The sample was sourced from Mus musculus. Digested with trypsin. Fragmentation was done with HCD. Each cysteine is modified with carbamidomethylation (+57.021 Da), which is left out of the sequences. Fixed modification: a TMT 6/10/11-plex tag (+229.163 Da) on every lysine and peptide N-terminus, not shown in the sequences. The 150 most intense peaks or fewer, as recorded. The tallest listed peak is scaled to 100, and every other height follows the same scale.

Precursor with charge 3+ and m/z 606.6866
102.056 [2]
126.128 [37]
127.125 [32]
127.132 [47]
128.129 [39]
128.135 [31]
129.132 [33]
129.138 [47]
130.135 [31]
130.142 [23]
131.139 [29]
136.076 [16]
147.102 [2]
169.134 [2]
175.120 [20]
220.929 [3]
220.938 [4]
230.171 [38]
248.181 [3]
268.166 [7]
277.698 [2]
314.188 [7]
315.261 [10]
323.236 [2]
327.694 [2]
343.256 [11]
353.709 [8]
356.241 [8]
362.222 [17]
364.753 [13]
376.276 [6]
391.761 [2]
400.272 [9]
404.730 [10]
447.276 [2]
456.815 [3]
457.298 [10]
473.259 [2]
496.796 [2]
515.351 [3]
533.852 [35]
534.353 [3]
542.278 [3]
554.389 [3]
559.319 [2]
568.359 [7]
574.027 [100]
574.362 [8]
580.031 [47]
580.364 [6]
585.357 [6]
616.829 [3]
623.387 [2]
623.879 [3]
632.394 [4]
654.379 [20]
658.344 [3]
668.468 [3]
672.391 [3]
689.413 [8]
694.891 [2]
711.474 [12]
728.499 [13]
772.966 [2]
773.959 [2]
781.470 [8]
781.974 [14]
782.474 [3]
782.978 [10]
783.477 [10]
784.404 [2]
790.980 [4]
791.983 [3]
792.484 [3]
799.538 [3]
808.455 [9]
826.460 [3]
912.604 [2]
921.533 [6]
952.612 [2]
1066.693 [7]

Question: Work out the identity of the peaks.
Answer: y_1 = 175.120, y_4 = 728.499, y_4++ = 364.753, y_5 = 799.538, y_5++ = 400.272, y_6++ = 456.815, y_8 = 1066.693, y_8++ = 533.852, b_1 = 343.256, b_2 = 457.298, b_3 = 585.357, y_2-NH3 = 515.351, y_4-NH3 = 711.474, y_4-NH3++ = 356.241, y_5-NH3++ = 391.761, y_7-NH3 = 952.612, y_9-H3PO4++ = 568.359, y_10-H3PO4++ = 632.394, y_11-H3PO4++ = 689.413, b_4-H3PO4 = 654.379, b_6-H3PO4 = 808.455, b_7-H3PO4 = 921.533, a_1 = 315.261, precursor-H3PO4+++ = 574.027, PGL internal = 268.166, PVK internal = 554.389, cleaved tag = 230.171, reporter ion = 126.128, reporter ion = 127.125, reporter ion = 127.132, reporter ion = 128.129, reporter ion = 128.135, reporter ion = 129.132, reporter ion = 129.138, reporter ion = 130.135, reporter ion = 130.142, reporter ion = 131.139, y_8++ 13C = 534.353, precursor-H3PO4+++ 13C = 574.362

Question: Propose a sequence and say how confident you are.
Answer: LNQS[+79.9663]PGLAPVKR, 99%